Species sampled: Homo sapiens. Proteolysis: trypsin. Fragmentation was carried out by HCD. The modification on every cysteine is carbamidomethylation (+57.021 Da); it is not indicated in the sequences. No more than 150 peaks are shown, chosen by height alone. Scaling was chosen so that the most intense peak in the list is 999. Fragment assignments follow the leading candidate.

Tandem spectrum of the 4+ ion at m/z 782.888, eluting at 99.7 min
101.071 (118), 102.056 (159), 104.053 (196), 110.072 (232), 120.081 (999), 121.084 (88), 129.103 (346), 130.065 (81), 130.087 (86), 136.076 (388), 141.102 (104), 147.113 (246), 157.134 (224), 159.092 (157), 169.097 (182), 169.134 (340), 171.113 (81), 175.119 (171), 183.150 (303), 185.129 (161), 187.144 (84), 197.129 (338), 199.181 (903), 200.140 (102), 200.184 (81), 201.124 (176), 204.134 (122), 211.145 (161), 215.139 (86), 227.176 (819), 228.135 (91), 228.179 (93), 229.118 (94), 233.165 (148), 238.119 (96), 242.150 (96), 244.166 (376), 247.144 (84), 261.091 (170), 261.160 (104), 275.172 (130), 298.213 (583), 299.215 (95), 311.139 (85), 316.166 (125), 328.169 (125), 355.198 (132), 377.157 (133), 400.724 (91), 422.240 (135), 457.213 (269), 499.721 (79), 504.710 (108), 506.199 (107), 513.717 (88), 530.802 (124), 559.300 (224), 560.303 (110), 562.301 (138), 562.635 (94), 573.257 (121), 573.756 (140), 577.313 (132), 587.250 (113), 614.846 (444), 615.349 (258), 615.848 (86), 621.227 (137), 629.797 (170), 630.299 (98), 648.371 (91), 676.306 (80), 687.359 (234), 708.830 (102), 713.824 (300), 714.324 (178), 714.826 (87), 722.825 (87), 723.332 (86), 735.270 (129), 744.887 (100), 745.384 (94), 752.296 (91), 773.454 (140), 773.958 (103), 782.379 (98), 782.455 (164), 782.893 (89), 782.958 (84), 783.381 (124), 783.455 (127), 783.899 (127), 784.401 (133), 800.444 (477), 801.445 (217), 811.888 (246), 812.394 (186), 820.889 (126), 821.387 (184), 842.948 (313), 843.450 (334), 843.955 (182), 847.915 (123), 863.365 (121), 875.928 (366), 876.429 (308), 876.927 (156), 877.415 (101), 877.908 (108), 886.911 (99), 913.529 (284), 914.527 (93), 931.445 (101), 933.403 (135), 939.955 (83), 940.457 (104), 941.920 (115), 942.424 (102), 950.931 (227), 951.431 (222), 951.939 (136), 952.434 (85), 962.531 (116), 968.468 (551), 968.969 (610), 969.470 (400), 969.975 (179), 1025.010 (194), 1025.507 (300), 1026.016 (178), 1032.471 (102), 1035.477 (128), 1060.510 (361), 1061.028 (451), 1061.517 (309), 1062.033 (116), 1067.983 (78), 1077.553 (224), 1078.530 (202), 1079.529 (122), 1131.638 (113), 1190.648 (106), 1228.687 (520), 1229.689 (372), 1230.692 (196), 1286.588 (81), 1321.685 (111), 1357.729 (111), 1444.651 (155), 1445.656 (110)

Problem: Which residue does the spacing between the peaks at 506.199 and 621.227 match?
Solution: Peak-to-peak difference 115.028; matches aspartate (D), residue mass 115.027.

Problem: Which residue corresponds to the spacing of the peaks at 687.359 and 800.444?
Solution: They sit 113.085 apart, and that matches leucine or isoleucine (L/I) (residue mass 113.084).

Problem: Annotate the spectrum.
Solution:
147.113 y(1) +K
204.134 y(2) +G
275.172 y(3) +A
422.240 y(4) +F
559.300 y(5) +H
687.359 y(6) +Q
800.444 y(7) +I
400.724 y(7)^2
913.529 y(8) +I
530.802 y(9)^2 +F
1131.638 y(10) +A
1228.687 y(11) +P
614.846 y(11)^2
1357.729 y(12) +E
744.887 y(13)^2 +M
842.948 y(15)^2 +PV
562.301 y(15)^3
377.157 b(3) +[Gln->pyro-Glu]-QQH
506.199 b(4) +E
621.227 b(5) +D
735.270 b(6) +N
863.365 b(7) +K
513.717 b(8)^2 +Y
587.250 b(9)^2 +F
1286.588 b(10) +L
1444.651 b(12) +GT
722.825 b(12)^2
820.889 b(14)^2 +PV
950.931 b(16)^2 +ME
129.103 y(1)-H2O
130.087 y(1)-NH3
504.710 b(8)-H2O^2
713.824 b(12)-H2O^2
811.888 b(14)-H2O^2
941.920 b(16)-H2O^2
782.893 prec^4
316.166 int PAF
328.169 int PVM
355.198 int GTPV
457.213 int PVME
101.071 Q immonium
102.056 E immonium
104.053 M immonium
110.072 H immonium
120.081 F immonium
136.076 Y immonium
121.084 F immonium+i
560.303 y(5)+i
562.635 y(15)^3+i
615.349 y(11)^2+i
615.848 y(11)^2+2i
714.324 b(12)-H2O^2+i
714.826 b(12)-H2O^2+2i
723.332 b(12)^2+i
745.384 y(13)^2+i
801.445 y(7)+i
812.394 b(14)-H2O^2+i
821.387 b(14)^2+i
843.450 y(15)^2+i
843.955 y(15)^2+2i
914.527 y(8)+i
942.424 b(16)-H2O^2+i
951.431 b(16)^2+i
951.939 b(16)^2+2i
952.434 b(16)^2+3i
1229.689 y(11)+i
1230.692 y(11)+2i
1445.656 b(12)+i

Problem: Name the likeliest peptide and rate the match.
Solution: [Gln->pyro-Glu]-QQHEDNKYFLGTPVMEPAFIIQHFAGK
Chance of being right: 0.99

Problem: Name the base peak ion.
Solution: You are looking at F immonium at m/z 120.081, which corresponds to the immonium ion of phenylalanine.